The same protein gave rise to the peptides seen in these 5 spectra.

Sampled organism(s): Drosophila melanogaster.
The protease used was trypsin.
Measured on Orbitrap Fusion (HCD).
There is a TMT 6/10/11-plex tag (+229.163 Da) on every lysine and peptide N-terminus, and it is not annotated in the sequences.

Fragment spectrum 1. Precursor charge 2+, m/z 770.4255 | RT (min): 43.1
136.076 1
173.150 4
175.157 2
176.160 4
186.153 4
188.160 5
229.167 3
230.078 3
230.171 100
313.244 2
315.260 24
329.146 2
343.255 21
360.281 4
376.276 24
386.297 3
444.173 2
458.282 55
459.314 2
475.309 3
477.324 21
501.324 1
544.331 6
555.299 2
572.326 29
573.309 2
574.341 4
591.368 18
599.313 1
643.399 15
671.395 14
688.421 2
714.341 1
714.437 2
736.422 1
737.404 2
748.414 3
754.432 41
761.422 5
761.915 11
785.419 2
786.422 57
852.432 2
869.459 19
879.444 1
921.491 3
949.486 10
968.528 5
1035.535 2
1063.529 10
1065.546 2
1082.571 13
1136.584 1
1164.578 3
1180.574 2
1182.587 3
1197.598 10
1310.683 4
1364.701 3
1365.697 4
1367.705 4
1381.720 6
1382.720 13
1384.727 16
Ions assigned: tag ion = 230.171 | b5 = 786.422 | b2 = 458.282 | y4 = 754.432 | b3 = 572.326 | y1 = 376.276 | a1 = 315.260 | b1 = 343.255 | y2 = 477.324 | y5 = 869.459 | y3 = 591.368 | a4 = 643.399 | b4 = 671.395 | y7 = 1082.571 | prec-NH3²⁺ = 761.915 | b6 = 949.486 | y8 = 1197.598 | b7 = 1063.529 | a3 = 544.331 | y6 = 968.528 | prec-H2O²⁺ = 761.422 | y3-NH3 = 574.341 | a6 = 921.491 | b8 = 1164.578 | int. DN = 230.078 | y7-NH3 = 1065.546 | y5-NH3 = 852.432 | a7 = 1035.535 | int. DNVD = 444.173 | y4-NH3 = 737.404 | y2-H2O = 459.314 | y8-NH3 = 1180.574 | int. DNV = 329.146 | b3-NH3 = 555.299 | y4-H2O = 736.422 | a8 = 1136.584 | Imm-Y = 136.076
Assignment: IDNVDYNTK
Estimated probability: 99%
Alternatives: nothing close

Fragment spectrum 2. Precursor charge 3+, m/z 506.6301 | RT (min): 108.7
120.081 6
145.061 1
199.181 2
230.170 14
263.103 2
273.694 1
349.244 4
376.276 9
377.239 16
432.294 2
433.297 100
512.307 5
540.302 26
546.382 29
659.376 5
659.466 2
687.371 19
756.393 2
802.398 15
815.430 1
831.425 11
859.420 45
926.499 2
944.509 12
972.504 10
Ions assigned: y2 = 433.297 | b5 = 859.420 | y3 = 546.382 | b2 = 540.302 | b3 = 687.371 | b1 = 377.239 | b4 = 802.398 | tag ion = 230.170 | a6 = 944.509 | a5 = 831.425 | b6 = 972.504 | y1 = 376.276 | Imm-F = 120.081 | a3 = 659.376 | a2 = 512.307 | a1 = 349.244 | int. FD = 263.103 | y4 = 659.466 | y3²⁺ = 273.694
Assignment: FYFDGLIGK
Estimated probability: 99%
Alternatives: nothing close

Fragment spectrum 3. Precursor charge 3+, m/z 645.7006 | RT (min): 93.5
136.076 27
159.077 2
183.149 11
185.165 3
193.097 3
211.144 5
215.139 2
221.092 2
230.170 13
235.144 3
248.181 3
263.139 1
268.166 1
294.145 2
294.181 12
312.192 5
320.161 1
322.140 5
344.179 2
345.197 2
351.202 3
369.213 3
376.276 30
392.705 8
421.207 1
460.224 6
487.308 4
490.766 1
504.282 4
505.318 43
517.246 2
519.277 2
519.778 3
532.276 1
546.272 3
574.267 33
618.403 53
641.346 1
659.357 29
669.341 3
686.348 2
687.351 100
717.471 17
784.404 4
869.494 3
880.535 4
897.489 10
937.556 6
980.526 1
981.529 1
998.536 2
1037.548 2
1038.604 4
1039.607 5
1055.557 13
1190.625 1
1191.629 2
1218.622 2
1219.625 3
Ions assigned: b5 = 687.351 | y3 = 618.403 | y2 = 505.318 | b4 = 574.267 | y1 = 376.276 | a5 = 659.357 | Imm-Y = 136.076 | y4 = 717.471 | tag ion = 230.170 | b9 = 1055.557 | int. PIT-H2O = 294.181 | int. IP-CO = 183.149 | b7 = 897.489 | b2 = 460.224 | y6 = 937.556 | int. PIT = 312.192 | int. IP = 211.144 | int. TGY = 322.140 | y7 isotope = 1039.607 | b6 = 784.404 | y7 = 1038.604 | y2-H2O = 487.308 | y5 = 880.535 | int. GY-CO = 193.097 | int. PITG = 369.213 | a4 = 546.272 | int. YV-CO = 235.144 | a7 = 869.494 | b5-H2O = 669.341 | int. IT = 215.139 | b8 = 998.536 | b9-H2O = 1037.548 | b3 = 517.246 | b10 = 1218.622 | int. GY = 221.092 | a10 isotope = 1191.629 | b1 = 345.197 | int. TG = 159.077 | a10 = 1190.625 | int. GYV = 320.161 | int. PITGY = 532.276 | int. TGYV = 421.207 | int. YV = 263.139 | b8-H2O isotope = 981.529 | int. GIP = 268.166 | b8-H2O = 980.526
Assignment: DDGGIPITGYVIEK
Estimated probability: 99%
Alternatives: nothing close

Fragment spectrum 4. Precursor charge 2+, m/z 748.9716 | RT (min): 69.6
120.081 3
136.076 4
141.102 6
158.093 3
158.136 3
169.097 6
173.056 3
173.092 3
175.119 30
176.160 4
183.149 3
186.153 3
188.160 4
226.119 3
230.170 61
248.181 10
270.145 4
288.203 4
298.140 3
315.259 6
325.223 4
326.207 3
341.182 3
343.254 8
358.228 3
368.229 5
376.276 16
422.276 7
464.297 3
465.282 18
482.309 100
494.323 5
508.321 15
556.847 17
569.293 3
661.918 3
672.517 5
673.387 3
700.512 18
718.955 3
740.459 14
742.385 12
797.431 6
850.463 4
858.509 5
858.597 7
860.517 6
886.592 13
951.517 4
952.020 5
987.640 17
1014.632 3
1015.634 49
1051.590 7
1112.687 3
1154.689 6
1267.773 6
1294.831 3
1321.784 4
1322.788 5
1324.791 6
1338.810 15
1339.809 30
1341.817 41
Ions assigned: y4 = 482.309 | tag ion = 230.170 | b4 = 1015.634 | y1 = 175.119 | b2 = 700.512 | y4-NH3 = 465.282 | b5²⁺ = 556.847 | a4 = 987.640 | b4²⁺ = 508.321 | prec-NH3²⁺ = 740.459 | b3 = 886.592 | b1 = 343.254 | a3 = 858.597 | y7 = 1154.689 | a1 = 315.259 | y6 = 797.431 | y3-NH3 = 368.229 | a2 = 672.517 | y2 = 288.203 | y4-H2O = 464.297 | b7²⁺ = 661.918 | int. KWE = 673.387 | y1-NH3 = 158.093 | b5 = 1112.687
Assignment: LKWEPPIR
Estimated probability: 99%
Alternatives: nothing close

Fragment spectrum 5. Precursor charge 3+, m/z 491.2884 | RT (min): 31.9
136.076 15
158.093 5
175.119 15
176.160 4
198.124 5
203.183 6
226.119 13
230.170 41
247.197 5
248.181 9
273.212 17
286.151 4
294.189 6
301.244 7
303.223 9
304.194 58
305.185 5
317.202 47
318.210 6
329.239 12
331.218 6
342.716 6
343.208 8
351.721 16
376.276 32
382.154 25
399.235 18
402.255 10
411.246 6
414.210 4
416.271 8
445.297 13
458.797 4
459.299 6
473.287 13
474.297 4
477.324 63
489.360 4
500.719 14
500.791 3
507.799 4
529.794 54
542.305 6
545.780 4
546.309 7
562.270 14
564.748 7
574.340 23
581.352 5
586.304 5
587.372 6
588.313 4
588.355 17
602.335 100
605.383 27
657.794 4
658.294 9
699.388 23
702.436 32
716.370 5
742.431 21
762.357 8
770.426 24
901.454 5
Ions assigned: b4 = 602.335 | y2 = 477.324 | tag ion = 230.170 | y1 = 376.276 | y4 = 702.436 | y3 = 605.383 | b6 = 770.426 | b5 = 699.388 | a4 = 574.340 | a6 = 742.431 | y3-NH3 = 588.355 | y4²⁺ = 351.721 | a3 = 445.297 | int. PQ = 226.119 | b1 = 329.239 | y4-NH3²⁺ = 343.208 | b2 = 416.271 | a1 = 301.244 | y3-H2O = 587.372 | y4-H2O²⁺ = 342.716 | y3-H2O²⁺ = 294.189 | int. PQ-CO = 198.124
Assignment: VSGEPAPQTK
Estimated probability: 99%
Alternatives: nothing close

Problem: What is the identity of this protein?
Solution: Bent, isoform F (bt, D1YSG0).